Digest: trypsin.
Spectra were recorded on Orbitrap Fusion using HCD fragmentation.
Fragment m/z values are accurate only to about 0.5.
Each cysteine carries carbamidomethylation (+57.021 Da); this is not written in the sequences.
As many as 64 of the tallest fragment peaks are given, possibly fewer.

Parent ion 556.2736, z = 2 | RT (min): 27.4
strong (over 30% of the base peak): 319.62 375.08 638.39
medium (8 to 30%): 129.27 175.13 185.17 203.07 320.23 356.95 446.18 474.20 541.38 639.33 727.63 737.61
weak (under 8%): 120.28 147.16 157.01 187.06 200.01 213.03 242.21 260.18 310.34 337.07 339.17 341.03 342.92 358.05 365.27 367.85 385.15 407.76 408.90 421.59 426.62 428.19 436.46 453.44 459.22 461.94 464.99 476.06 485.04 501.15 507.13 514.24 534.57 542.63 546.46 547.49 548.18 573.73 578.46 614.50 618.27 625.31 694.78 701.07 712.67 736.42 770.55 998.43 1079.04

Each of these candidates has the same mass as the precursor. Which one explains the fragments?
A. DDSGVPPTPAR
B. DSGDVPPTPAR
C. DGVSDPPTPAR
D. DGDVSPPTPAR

The answer is DSGDVPPTPAR, option B.

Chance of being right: 0.99
Matched peaks: 175.13 -> y1 or a2, 185.17 -> b2-H2O, 203.07 -> b2, 242.21 -> b3-H2O, 260.18 -> b3, 319.62 -> y6^2+, 375.08 -> b4, 446.18 -> a5 or y9-H2O^2+, 474.20 -> b5, 541.38 -> y5, 638.39 -> y6, 639.33 -> y6 M+1, 737.61 -> y7